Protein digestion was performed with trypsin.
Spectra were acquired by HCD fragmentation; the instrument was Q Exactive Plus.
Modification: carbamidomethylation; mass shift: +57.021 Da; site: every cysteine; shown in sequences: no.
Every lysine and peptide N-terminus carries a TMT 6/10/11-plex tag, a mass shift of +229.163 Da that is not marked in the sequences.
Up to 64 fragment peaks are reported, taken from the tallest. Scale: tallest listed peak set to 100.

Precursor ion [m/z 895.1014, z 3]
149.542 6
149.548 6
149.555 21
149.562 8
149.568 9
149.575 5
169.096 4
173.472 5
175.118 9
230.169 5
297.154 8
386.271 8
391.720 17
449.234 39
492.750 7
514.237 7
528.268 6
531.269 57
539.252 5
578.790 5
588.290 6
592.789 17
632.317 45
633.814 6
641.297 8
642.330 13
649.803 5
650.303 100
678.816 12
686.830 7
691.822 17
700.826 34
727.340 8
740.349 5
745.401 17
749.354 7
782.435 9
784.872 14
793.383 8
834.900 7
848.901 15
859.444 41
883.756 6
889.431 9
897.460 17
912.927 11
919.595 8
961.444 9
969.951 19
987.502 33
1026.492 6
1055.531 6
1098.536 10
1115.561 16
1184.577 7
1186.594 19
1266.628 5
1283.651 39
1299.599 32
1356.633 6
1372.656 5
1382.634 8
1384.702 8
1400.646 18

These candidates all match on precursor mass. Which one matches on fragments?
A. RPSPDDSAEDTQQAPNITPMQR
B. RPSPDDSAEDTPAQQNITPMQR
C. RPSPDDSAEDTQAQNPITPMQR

Option B, RPSPDDSAEDTPAQQNITPMQR. Number of matched b and y ions: 25 for A, 31 for B and 23 for C.

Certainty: secure, 99%
What each peak is:
| m/z | ion |
|---|---|
| 175.118 | y1 +R |
| 531.269 | y4 +PMQ |
| 632.317 | y5 +T |
| 745.401 | y6 +I |
| 859.444 | y7 +N |
| 987.502 | y8 +Q |
| 1115.561 | y9 +Q |
| 1186.594 | y10 +A |
| 1283.651 | y11 +P |
| 642.330 | y11^2 |
| 1384.702 | y12 +T |
| 386.271 | b1 +R |
| 782.435 | b5 |
| 391.720 | b5^2 |
| 897.460 | b6 +D |
| 449.234 | b6^2 |
| 492.750 | b7^2 +S |
| 1055.531 | b8 +A |
| 528.268 | b8^2 |
| 1184.577 | b9 +E |
| 592.789 | b9^2 |
| 1299.599 | b10 +D |
| 650.303 | b10^2 |
| 1400.646 | b11 +T |
| 700.826 | b11^2 |
| 749.354 | b12^2 +P |
| 784.872 | b13^2 +A |
| 848.901 | b14^2 +Q |
| 912.927 | b15^2 +Q |
| 969.951 | b16^2 +N |
| 1026.492 | b17^2 +I |
| 1098.536 | y9-NH3 |
| 1266.628 | y11-NH3 |
| 633.814 | y11-NH3^2 |
| 641.297 | b10-H2O^2 |
| 1382.634 | b11-H2O |
| 691.822 | b11-H2O^2 |
| 740.349 | b12-H2O^2 |
| 961.444 | b16-NH3^2 |
| 1372.656 | a11 |
| 889.431 | prec-NH3^3 |
| 169.096 | internal PA |
| 297.154 | internal PAQ |
| 539.252 | internal PAQQN |
| 230.169 | whole tag |